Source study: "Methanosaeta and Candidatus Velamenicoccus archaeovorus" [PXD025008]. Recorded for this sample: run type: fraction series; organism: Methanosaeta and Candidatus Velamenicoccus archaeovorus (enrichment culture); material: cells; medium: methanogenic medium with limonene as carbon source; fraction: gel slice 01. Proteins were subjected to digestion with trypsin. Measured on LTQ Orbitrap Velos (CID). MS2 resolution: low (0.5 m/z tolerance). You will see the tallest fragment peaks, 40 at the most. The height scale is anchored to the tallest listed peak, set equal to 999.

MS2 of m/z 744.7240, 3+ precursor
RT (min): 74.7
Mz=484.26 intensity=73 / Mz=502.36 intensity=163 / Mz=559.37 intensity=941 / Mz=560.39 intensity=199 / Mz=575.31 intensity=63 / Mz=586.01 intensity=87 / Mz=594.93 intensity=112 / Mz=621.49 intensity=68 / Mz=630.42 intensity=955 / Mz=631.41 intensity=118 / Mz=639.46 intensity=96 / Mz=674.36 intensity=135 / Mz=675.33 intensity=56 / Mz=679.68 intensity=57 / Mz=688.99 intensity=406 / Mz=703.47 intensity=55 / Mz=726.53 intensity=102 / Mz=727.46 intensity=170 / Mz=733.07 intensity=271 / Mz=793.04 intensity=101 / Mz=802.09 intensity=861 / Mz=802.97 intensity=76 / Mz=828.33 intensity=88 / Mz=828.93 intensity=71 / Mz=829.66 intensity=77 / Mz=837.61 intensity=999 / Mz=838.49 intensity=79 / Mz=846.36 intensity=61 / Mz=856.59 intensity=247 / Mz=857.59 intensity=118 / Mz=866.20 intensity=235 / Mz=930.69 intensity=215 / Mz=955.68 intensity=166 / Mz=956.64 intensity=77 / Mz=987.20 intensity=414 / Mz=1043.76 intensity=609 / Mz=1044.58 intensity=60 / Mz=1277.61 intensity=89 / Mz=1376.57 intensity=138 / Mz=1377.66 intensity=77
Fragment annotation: 502.36 (y4+), 559.37 (y5+), 630.42 (y6+), 856.59 (y8+), 955.68 (y9+), 829.66 (y17++), 575.31 (b5+), 674.36 (b6+), 846.36 (b8+), 1277.61 (b13+), 639.46 (b13++), 1376.57 (b14+), 688.99 (b14++), 802.09 (b16++), 837.61 (b17++), 866.20 (b18++), 930.69 (b19++), 987.20 (b20++), 1043.76 (b21++), 484.26 (y4-H2O+), 726.53 (y7-NH3+), 828.33 (b8-H2O+), 594.93 (b12-H2O++), 793.04 (b16-H2O++), 560.39 (y5+ isotope), 631.41 (y6+ isotope), 675.33 (b6+ isotope), 857.59 (y8+ isotope), 956.64 (y9+ isotope), 1377.66 (b14+ isotope)
Shortlist:
* TQDTEVGDGTTTAVILAGELLK (90%)
Modified residues: none
Calculated monoisotopic mass: 2231.1533 Da
Mass error: -1.4 ppm
Bonds covered: 11 of 21
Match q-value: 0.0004
Measured neutral mass: 2231.150 Da
Residues whose order the peaks leave open: T1-E5, G7-D8, G9-A13